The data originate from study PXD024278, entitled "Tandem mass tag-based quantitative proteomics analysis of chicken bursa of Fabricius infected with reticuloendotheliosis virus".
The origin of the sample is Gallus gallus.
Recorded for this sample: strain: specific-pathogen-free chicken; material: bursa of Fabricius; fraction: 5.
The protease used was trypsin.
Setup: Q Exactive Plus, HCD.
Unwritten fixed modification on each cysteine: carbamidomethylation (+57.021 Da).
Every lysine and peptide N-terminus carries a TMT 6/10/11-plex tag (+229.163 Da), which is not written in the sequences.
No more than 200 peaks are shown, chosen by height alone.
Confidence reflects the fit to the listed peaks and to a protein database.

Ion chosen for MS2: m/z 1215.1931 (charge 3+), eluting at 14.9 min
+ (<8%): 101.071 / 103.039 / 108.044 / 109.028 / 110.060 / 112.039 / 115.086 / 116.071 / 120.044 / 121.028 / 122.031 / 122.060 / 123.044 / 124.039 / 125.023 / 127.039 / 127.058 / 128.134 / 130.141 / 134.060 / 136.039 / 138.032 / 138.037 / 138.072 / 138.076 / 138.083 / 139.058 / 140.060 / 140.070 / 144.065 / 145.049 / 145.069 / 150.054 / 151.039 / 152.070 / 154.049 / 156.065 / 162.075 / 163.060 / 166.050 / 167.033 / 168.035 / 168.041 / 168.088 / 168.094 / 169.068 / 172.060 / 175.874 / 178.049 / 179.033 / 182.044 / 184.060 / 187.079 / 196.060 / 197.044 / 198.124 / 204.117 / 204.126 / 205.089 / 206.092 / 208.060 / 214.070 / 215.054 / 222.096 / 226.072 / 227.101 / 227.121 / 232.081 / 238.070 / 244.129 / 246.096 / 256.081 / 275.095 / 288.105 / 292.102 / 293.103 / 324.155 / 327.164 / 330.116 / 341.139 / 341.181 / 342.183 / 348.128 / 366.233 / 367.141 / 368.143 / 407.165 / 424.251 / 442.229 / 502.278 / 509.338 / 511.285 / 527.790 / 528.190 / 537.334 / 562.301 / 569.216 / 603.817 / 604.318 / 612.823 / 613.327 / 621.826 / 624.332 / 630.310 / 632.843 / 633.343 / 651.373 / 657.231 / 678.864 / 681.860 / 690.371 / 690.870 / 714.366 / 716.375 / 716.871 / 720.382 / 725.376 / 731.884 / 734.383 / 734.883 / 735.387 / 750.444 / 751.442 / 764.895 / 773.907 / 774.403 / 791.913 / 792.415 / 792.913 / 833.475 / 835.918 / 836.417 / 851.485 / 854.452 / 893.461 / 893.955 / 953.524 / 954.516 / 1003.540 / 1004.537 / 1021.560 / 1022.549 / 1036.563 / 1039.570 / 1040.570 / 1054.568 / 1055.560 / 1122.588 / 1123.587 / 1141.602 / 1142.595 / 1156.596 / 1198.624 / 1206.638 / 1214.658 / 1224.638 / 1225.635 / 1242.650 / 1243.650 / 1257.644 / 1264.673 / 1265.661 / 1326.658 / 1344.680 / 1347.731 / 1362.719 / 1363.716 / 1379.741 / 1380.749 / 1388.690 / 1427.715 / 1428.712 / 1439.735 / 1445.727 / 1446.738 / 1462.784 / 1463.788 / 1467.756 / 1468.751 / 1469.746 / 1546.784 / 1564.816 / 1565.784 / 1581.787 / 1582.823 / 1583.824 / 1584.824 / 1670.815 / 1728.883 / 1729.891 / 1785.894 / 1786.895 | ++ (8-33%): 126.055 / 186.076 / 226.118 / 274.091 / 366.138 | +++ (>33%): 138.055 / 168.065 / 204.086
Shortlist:
1. GHLNVTSTPQP, glycosylated (about 2264 Da of glycan, composition uncertain) 90%
Precursor neutral mass: 3642.557 Da
Matched peaks:
101.071,imm Q
128.134,reporter ion
130.141,reporter ion
138.055,HexNAc fragment oxonium
144.065,HexNAc fragment oxonium
145.069,HexNAc fragment oxonium isotope
168.065,HexNAc-2H2O oxonium
169.068,HexNAc-2H2O oxonium isotope
186.076,HexNAc-H2O oxonium
187.079,HexNAc-H2O oxonium isotope
204.086,HexNAc oxonium
205.089,HexNAc oxonium isotope
206.092,HexNAc oxonium 2nd isotope
226.118,y2-H2O
227.121,y2-H2O isotope
327.164,internal-TPQ
341.181,y3
342.183,y3 isotope
366.138,HexHexNAc oxonium
367.141,HexHexNAc oxonium isotope
368.143,HexHexNAc oxonium 2nd isotope
537.334,b3
791.913,Y1++
792.415,Y1++ isotope
792.913,Y1++ 2nd isotope
1379.741,Y0
1380.749,Y0 isotope
1582.823,Y1
1583.824,Y1 isotope
1584.824,Y1 2nd isotope
1785.894,Y2
1786.895,Y2 isotope